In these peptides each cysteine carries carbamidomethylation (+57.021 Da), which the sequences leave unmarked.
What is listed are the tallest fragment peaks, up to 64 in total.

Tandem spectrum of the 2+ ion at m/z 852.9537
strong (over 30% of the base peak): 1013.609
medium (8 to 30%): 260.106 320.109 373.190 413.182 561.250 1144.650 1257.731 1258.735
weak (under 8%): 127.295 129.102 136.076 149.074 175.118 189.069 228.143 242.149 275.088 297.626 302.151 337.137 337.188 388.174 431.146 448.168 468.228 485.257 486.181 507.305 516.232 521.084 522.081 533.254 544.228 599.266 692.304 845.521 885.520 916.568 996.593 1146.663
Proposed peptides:
1. GMMQLMPATASLVARK	very likely
Modifications: none; Theoretical neutral mass: 1703.8885 Da; Share of listed intensity explained: 76%; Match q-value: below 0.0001; Protein: Soluble lytic murein transglycosylase SdpA (sdpA, A0A0H3C7P1); Taxon: Caulobacter vibrioides; Observed mass: 1703.893 Da; Order not fixed by the main ion series: G1-M2, T9-K16
Matched peaks: 1013.609: y10+, 1144.650: y11+, 260.106: internal MQ, 561.250: b5+, 1258.735: y12+ 13C, 1257.731: y12+, 320.109: b3+, 373.190: internal MQL, 189.069: b2+, 544.228: b5-NH3+, 448.168: b4+, 996.593: y10-NH3+, 242.149: internal QL, 228.143: internal AR, 845.521: y8+, 507.305: y10++, 916.568: y9+, 533.254: a5+, 431.146: b4-NH3+, 129.102: y1-H2O+

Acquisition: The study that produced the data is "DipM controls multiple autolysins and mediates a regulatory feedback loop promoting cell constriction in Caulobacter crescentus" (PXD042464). The sample was prepared from Caulobacter vibrioides. Recorded for this sample: strain: NA1000 derivative; material: cells; extract: anti-FLAG co-immunoprecipitation after formaldehyde crosslinking. Protease for the digest: trypsin. Instrument: Q Exactive Plus, HCD.